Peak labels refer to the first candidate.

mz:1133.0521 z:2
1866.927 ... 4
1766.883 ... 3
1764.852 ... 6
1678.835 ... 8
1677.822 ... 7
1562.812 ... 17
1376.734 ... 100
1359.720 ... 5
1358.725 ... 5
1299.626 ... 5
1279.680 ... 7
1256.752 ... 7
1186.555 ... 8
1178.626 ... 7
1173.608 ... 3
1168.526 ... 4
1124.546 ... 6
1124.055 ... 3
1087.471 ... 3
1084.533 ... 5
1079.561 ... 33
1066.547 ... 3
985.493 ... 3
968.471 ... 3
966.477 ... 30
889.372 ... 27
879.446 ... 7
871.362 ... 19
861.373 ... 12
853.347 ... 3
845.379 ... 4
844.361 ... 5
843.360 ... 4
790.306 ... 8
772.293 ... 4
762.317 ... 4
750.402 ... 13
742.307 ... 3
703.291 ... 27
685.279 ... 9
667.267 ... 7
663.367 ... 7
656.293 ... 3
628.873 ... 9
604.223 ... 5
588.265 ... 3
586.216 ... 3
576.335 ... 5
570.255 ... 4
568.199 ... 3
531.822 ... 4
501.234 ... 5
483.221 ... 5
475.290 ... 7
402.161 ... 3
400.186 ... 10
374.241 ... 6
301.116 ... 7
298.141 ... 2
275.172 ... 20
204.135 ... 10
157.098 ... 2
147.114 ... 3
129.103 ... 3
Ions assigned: 129.103 a2; 147.114 y1; 157.098 b2; 204.135 y2; 275.172 y3; 301.116 int(GAGD); 374.241 y4; 400.186 b5; 475.290 y5; 483.221 b6-H2O; 501.234 b6; 570.255 b7-H2O; 576.335 y6; 588.265 b7; 663.367 y7; 685.279 b8-H2O; 703.291 b8; 750.402 y8; 861.373 a9; 871.362 b9-H2O; 879.446 y9; 889.372 b9; 966.477 y10; 1079.561 y11; 1087.471 b11; 1124.055 parent-H2O++; 1124.546 parent-NH3++; 1168.526 b12-H2O; 1178.626 y12; 1279.680 y13; 1299.626 b13; 1358.725 y14-H2O; 1359.720 y14-H2O isotope; 1376.734 y14; 1562.812 y15
Leading candidate: VGAGDTSDWPTVLSESSTTVAGK [0.99]
Elemental formula: C96H153N25O38 | Error: +3.9 ppm | Taxon: Homo sapiens

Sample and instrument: In terms of species, the sample is from Homo sapiens. Proteins were proteolysed with trypsin. Peptides were fragmented with HCD.